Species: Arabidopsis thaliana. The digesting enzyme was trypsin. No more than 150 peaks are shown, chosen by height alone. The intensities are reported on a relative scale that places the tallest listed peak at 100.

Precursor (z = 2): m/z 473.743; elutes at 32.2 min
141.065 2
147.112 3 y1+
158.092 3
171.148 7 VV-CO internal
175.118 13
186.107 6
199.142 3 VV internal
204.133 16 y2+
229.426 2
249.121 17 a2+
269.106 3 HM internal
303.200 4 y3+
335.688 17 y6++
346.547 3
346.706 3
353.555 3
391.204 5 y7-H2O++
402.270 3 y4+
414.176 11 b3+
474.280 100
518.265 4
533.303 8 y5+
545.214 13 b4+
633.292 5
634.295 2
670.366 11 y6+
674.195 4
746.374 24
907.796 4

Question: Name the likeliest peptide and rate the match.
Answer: {"FEHMVVGK": "near certain"}